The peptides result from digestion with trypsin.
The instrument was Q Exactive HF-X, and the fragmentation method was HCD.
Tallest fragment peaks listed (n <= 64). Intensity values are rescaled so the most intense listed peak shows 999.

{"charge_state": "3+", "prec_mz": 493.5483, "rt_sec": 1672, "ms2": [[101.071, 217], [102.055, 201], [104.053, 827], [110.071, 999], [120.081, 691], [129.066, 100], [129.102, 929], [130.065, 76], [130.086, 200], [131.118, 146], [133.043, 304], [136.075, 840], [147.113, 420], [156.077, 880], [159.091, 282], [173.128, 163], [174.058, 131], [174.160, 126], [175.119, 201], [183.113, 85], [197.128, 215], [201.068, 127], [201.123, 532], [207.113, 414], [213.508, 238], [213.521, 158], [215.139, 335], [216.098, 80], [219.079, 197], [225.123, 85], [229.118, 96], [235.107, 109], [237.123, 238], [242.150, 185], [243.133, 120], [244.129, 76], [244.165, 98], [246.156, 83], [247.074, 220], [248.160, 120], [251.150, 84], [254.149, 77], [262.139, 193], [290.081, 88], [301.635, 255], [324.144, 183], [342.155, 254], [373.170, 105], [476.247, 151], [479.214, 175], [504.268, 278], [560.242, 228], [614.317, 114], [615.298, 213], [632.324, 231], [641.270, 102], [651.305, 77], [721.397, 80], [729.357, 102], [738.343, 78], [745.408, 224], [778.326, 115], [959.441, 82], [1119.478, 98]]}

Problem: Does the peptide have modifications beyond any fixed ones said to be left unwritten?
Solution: Yes, list carbamidomethylation on C4.

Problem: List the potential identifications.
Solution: MDIC(+57.02)ETHLHWH 99%

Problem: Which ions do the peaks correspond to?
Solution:
- 156.077: y1 +H
- 342.155: y2 +W
- 479.214: y3 +H
- 729.357: y5 +HL
- 959.441: y7 +ET
- 1119.478: y8 +C(+57.02)
- 560.242: y8(2+)
- 247.074: b2 +MD
- 324.144: y2-H2O
- 219.079: a2
- 102.055: imm E
- 104.053: imm M
- 110.071: imm H
- 133.043: imm C(cam)
- 159.091: imm W